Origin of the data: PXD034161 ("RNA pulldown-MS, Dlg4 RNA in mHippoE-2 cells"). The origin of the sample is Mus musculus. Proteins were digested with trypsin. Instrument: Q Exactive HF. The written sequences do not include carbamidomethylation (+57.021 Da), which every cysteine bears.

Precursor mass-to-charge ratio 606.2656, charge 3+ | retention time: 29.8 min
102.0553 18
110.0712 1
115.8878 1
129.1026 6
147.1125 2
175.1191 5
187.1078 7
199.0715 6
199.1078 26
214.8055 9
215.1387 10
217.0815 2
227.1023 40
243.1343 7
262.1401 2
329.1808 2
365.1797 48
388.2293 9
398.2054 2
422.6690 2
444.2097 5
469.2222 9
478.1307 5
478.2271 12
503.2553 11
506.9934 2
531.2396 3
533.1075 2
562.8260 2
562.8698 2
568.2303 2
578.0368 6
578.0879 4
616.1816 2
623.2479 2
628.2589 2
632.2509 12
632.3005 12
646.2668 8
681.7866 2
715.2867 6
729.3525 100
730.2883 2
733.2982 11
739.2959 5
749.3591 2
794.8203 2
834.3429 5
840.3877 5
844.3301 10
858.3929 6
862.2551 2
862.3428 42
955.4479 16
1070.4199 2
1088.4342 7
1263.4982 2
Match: KAEDSDSEPEPEDNVR [confident]
Chemical formula: C72H113N21O34
Intensity explained: 80%
Bonds covered: 12 of 15
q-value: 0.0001
Precursor neutral mass: 1815.775 Da
Peak labels:
- immonium E, 102.0553
- y1, 175.1191
- int. SE-H2O, 199.0715
- int. EP-CO, 199.1078
- int. SE, 217.0815
- int. EP, 227.1023
- b3, 329.1808
- y6++, 365.1797
- y3, 388.2293
- b8-H2O++, 422.6690
- b4, 444.2097
- y8-H2O++, 469.2222
- y8++, 478.2271
- y4, 503.2553
- b5, 531.2396
- b6-H2O, 628.2589
- y5, 632.3005
- b6, 646.2668
- b13++, 715.2867
- y6, 729.3525
- b7, 733.2982
- a8, 834.3429
- y7-H2O, 840.3877
- b8-H2O, 844.3301
- y7, 858.3929
- b8, 862.3428
- y8, 955.4479
- b10-H2O, 1070.4199
- b10, 1088.4342